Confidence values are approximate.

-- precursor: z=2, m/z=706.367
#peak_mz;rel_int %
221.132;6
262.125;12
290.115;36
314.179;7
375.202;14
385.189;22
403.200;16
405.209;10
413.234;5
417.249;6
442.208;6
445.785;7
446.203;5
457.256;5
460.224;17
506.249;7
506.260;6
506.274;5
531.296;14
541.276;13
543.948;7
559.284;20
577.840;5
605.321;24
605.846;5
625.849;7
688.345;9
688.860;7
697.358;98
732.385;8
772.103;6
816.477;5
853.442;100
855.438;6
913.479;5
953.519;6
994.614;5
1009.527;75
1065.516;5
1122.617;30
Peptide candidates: {"W(ox)SIGVFTVTETR": 0.70}
Fragment ions:
405.209  y3
506.260  y4
605.321  y5
853.442  y7
1009.527  y9
1122.617  y10
290.115  b2
403.200  b3
460.224  b4
559.284  b5
385.189  b3-18
442.208  b4-18
541.276  b5-18
688.345  b6-18
375.202  a3
531.296  a5
697.358  precursor-18^2+
417.249  internal IGVF

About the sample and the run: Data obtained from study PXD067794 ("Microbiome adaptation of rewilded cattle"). Taxon: Bos taurus. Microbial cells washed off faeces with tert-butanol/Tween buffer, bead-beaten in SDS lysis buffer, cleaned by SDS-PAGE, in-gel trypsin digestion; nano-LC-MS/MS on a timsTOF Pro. Sample details: material: feces; setting: rewilded free-ranging herd, forest and coastal foraging; extract: microbial cell protein, in-gel tryptic digest. The proteins had been digested by trypsin. The spectra were recorded on timsTOF Pro.